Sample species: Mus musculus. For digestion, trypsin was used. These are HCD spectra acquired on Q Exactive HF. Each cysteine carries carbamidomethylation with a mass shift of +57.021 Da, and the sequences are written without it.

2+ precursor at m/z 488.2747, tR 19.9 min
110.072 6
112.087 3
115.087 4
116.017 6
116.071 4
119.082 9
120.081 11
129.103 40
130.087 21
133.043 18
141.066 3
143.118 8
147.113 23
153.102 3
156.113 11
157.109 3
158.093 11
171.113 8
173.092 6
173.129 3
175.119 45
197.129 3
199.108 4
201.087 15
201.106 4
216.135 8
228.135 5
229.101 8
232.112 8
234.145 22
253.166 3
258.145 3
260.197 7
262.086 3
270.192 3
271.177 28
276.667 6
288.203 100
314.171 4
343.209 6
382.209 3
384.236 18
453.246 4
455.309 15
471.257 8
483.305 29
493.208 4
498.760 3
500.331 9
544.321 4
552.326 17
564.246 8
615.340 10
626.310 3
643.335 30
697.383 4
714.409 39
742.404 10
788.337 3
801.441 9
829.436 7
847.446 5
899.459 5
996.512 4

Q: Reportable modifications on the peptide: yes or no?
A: No, none.

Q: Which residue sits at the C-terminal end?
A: That is lysine (K).

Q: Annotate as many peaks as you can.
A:
  147.113 y1 +K
  234.145 y2 +S
  270.192 b2 +RL
  384.236 b3 +N
  483.305 b4 +V
  643.335 b5 +C
  742.404 b6 +V
  829.436 b7 +S
  129.103 y1-18
  130.087 y1-17
  216.135 y2-18
  253.166 b2-17
  626.310 b5-17
  455.309 a4
  615.340 a5
  714.409 a6
  801.441 a7
  112.087 imm R-17
  133.043 imm C(cam)

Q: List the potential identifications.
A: RLNVCVSK
P(correct): 99%